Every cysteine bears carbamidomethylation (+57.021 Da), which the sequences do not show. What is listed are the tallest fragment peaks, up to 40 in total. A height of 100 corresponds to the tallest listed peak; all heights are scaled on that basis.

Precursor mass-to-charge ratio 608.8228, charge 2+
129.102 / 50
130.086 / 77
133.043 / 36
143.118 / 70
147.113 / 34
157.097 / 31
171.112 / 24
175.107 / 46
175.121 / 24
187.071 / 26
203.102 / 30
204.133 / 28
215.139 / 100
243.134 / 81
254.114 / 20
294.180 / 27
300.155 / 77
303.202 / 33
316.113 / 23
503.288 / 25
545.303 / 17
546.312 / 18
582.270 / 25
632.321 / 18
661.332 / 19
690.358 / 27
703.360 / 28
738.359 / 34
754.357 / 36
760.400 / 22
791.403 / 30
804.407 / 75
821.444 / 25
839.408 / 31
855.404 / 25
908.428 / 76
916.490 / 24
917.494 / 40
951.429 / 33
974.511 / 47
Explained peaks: y1 +K 147.113, y2 +G 204.133, y3 +V 303.202, y6 +EAE 632.321, y7 +A 703.360, y8 +T 804.407, y9 +I 917.494, y10 +G 974.511, b2 +IE 243.134, b3 +G 300.155, y1-H2O 129.102, y1-NH3 130.086, a2 215.139, internal GI-CO 143.118, internal VG 157.097, internal GI 171.112, internal EG 187.071
Proposed sequence: IEGITAEAEVGK
Certainty: 0.99
Mods: none | Precursor error: -3.0 ppm | Share of listed intensity explained: 56% | Cleavages seen: 8 of 11 | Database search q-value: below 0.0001 | Protein match: Polyribonucleotide nucleotidyltransferase (pnp, Q1LPW7) | Location: 614-625 | Protein's organism: Cupriavidus metallidurans

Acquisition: Species of origin: Cupriavidus metallidurans CH34. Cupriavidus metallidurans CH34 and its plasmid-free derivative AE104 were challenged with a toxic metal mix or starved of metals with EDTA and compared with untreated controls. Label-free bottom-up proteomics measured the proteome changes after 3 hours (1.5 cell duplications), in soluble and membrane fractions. Sample details: medium: Tris-buffered mineral salt medium with sodium gluconate. Proteins were digested with trypsin. MS/MS on Orbitrap Exploris 480, fragmentation by HCD.